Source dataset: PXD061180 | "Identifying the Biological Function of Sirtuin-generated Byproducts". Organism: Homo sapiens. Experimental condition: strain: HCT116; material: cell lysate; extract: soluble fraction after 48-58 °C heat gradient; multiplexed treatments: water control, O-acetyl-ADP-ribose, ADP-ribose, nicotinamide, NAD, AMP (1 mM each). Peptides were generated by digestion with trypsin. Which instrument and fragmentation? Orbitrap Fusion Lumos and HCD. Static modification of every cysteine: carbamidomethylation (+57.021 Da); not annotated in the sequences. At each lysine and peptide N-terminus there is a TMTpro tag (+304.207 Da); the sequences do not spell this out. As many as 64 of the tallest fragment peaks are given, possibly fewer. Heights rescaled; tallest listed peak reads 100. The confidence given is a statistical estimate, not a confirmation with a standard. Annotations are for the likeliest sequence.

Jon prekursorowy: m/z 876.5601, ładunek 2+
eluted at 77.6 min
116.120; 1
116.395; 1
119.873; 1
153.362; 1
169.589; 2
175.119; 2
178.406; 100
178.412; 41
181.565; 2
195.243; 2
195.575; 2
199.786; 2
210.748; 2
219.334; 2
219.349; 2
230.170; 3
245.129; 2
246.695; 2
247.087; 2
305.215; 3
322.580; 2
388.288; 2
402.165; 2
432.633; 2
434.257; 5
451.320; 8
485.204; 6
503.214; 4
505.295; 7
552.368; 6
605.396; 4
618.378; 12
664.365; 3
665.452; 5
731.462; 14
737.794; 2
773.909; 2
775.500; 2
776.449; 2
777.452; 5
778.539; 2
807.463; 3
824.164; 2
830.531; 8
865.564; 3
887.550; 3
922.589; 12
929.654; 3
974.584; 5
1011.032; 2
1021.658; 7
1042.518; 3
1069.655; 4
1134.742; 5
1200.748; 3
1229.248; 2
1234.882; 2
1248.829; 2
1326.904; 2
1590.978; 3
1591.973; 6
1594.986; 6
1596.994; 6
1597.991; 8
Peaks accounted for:
tag ion 305.215
b1 434.257
y1 451.320
b2 505.295
y2 552.368
b3 618.378
y3 665.452
b4 731.462
y4 778.539
b5 830.531
y5 865.564
b6 887.550
y6 922.589
b7 974.584
y7 1021.658
b8-H2O 1069.655
y8 1134.742
b9 1200.748
Shortlist:
* EAIIVGSIITK	99%
Modified residues: only the fixed ones
Formula: C68[13C]14H144N14[15N]4O22
Intensity explained: 30%
Bonds covered: 10 of 10
Species: Homo sapiens
Order not fixed by the main ion series: none